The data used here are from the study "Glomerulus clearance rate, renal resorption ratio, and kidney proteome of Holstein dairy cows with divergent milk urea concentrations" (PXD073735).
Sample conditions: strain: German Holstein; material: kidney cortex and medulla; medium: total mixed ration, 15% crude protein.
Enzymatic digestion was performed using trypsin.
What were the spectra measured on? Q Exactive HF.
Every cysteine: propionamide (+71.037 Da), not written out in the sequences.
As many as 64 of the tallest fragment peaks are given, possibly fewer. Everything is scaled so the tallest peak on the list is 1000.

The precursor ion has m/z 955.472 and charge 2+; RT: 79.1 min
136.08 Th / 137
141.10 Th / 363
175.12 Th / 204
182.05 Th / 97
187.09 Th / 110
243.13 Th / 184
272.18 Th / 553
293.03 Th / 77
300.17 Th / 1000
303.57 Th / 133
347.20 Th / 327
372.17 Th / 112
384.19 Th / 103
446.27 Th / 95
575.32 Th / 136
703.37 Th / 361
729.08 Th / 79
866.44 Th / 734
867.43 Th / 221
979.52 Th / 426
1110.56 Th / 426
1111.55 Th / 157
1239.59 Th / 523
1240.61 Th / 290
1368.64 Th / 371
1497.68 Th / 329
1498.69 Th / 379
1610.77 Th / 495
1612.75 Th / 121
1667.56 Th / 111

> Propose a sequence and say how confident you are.
LWLEEEMLYQEVTAR, 99%

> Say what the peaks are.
[(300.17, "b2"), (866.44, "y7"), (272.18, "a2"), (1239.59, "y10"), (1610.77, "y13"), (979.52, "y8"), (1110.56, "y9"), (1498.69, "y12 isotope"), (1368.64, "y11"), (703.37, "y6"), (1497.68, "y12"), (347.20, "y3"), (175.12, "y1"), (243.13, "internal LE"), (136.08, "imm(Y)"), (575.32, "y5"), (372.17, "internal LEE"), (446.27, "y4")]

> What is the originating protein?
Retinol-binding protein 5 (RBP5, P82708), residues 109 to 123.